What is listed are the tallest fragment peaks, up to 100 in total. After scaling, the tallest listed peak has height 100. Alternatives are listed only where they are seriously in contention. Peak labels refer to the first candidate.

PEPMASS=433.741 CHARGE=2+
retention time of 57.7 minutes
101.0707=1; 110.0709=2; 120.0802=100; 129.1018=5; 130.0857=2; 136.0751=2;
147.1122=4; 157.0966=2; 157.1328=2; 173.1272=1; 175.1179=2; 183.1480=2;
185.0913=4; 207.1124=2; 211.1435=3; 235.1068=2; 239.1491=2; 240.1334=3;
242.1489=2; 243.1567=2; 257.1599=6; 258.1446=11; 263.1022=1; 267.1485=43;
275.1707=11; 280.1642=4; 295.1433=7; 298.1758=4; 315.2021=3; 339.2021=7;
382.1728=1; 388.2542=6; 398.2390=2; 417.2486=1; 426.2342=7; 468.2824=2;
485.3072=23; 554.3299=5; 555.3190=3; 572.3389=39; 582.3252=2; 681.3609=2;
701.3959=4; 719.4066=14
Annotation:
imm F	120.0802
a2	267.1485
y5	572.3389
y4	485.3072
y6	719.4066
y2	275.1707
y2-NH3	258.1446
b2	295.1433
internal-PLQ	339.2021
internal-SPLQ	426.2342
y2-H2O	257.1599
y3	388.2542
y5-H2O	554.3299
y1-H2O	129.1018
internal-SPL	298.1758
y1	147.1122
y6-H2O	701.3959
internal-SP	185.0913
internal-SPL-H2O	280.1642
internal-PL	211.1435
internal-SP-CO	157.0966
y1-NH3	130.0857
y4++	243.1567
internal-FS	235.1068
internal-FS-CO	207.1124
internal-PL-CO	183.1480
y4-NH3	468.2824
internal-LQ	242.1489
b3	382.1728
imm Q	101.0707
Possible identities:
- FFSPLQK 0.99
Modified residues: none; Elemental formula: C43H63N9O10; Monoisotopic mass: 865.4698 Da; Explained intensity: 92%; From protein: 2,4-dienoyl-CoA reductase [(3E)-enoyl-CoA-producing], mitochondrial (DECR1, Q16698); Residues: 43-49; Protein's organism: Homo sapiens

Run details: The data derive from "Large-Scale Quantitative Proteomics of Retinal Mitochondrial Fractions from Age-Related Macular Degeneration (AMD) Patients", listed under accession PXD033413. The sample under study is from Homo sapiens. Sample conditions: material: retinal pigment epithelium, organelle-enriched fraction; clinical group: early AMD (Minnesota Grading System stage 2). The proteins were cleaved with trypsin. Spectra were acquired on Orbitrap Fusion Lumos.